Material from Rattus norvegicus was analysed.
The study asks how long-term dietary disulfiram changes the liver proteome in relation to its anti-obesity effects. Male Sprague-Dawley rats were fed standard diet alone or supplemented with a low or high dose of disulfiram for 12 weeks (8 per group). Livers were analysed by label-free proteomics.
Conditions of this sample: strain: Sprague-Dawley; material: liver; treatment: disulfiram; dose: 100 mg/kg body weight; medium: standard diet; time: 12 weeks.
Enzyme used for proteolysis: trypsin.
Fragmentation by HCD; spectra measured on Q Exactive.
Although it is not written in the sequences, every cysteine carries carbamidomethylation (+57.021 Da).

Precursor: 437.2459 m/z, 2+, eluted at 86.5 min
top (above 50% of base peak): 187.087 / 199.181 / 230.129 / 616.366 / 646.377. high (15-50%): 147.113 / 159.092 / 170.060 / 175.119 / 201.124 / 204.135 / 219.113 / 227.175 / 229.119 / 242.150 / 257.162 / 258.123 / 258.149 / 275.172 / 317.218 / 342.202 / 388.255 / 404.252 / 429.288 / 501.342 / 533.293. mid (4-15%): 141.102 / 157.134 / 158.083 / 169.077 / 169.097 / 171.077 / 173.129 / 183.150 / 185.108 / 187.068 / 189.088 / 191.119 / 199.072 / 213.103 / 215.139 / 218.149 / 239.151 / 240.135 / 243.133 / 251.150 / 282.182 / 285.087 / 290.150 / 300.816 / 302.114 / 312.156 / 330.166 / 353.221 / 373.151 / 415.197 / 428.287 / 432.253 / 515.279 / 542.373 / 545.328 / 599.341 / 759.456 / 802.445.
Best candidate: AWDLLQK, probability 0.99
Formula: C41H64N10O11; Calculated mass: 872.4756 Da; Share of listed intensity explained: 33%; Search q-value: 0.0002; Residues whose order the peaks leave open: none
Assignments: 147.113 = y1, 275.172 = y2, 388.255 = y3, 501.342 = y4, 616.366 = y5, 802.445 = y6, 258.123 = b2, 373.151 = b3, 257.162 = y2-H2O, 599.341 = y5-NH3, 230.129 = a2, 342.202 = internal DLL, 415.197 = internal WDL, 159.092 = imm W